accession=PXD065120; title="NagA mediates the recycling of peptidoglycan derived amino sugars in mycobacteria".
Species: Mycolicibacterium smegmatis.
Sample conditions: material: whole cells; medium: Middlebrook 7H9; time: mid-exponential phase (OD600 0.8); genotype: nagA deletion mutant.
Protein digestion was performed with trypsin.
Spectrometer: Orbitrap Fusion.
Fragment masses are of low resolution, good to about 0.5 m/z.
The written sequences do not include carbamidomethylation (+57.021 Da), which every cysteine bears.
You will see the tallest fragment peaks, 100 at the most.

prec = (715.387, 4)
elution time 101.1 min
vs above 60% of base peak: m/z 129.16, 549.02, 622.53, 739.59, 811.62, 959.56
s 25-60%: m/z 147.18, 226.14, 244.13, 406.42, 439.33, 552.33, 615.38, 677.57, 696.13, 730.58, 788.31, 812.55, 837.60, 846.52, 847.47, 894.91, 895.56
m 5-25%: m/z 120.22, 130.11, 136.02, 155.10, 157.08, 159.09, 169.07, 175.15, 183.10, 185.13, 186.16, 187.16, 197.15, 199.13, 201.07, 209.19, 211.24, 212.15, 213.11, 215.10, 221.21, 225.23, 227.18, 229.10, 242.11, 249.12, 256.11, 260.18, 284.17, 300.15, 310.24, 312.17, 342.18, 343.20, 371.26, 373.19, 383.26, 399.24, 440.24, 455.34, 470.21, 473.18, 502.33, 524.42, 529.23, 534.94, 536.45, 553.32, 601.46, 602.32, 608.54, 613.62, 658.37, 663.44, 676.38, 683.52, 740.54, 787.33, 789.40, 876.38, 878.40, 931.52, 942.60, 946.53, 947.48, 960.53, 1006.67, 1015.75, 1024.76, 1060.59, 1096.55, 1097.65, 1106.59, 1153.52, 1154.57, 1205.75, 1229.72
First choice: RQEDFIGIHFFSPVDKMPLVEIIK
Estimated probability: 0.99
Molecular formula: C134H208N32O35S
Theoretical neutral mass: 2857.5201 Da
Backbone bonds with an ion: 18 of 23
Fragment assignments: 120.22 = imm F | 129.16 = a1 or y1-H2O | 147.18 = y1 | 242.11 = y2-H2O | 260.18 = y2 | 373.19 = y3 | 406.42 = y7^2 | 502.33 = y4 | 529.23 = b4 | 549.02 = b9^2 | 601.46 = y5 | 622.53 = b10^2 | 658.37 = b5-H2O | 676.38 = b5 | 696.13 = b11^2 | 730.58 = b12-H2O^2 | 739.59 = b12^2 | 788.31 = b13^2 | 811.62 = y7 | 812.55 = y7 isotope | 837.60 = b14^2 | 846.52 = b7 | 894.91 = b15^2 | 942.60 = y8 | 959.56 = b8 | 960.53 = b8 isotope | 1015.75 = b17-H2O^2 | 1024.76 = b17^2 | 1096.55 = b9 | 1097.65 = b9 isotope